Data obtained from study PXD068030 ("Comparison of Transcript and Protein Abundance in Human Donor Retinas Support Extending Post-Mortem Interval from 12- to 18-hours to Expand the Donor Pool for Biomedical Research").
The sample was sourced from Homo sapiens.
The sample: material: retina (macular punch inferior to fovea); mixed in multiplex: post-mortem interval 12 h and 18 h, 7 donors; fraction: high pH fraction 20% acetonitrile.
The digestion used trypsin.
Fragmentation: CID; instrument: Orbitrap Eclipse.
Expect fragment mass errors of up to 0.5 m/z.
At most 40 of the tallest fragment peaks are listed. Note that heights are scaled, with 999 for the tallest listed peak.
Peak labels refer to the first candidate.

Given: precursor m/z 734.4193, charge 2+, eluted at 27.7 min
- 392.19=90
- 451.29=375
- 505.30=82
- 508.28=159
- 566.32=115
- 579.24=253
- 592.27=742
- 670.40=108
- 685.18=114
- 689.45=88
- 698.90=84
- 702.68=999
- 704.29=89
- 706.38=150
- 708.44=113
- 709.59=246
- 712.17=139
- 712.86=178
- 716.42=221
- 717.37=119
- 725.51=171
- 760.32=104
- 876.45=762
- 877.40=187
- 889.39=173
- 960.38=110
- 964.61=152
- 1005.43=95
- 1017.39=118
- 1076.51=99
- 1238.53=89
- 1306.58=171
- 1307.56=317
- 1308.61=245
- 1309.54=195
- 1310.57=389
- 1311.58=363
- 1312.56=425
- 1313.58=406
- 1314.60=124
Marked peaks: y1 (451.29); y2 (508.28); y3 (579.24); y4 (708.44); y6 (876.45); y7 (1005.43); y8 (1076.51); b1 (392.19); b3 (592.27); b4 (689.45); b5 (760.32); b6 (889.39); b7 (960.38); b8 (1017.39); p-H2O++ (725.51); y6 isotope (877.40)
Suggested sequence: (+304.21)-SAEPAEAGK(+304.21) (near certain)
Modified residues: a TMTpro tag on the N-terminus and a TMTpro tag on K9; Calculated mass: 1466.8226 Da; Precursor mass error: +1.0 ppm; Matched intensity: 40%; Bonds covered: 8 of 8; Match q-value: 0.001; Taxon: Homo sapiens; Termini: one end was not made by the enzyme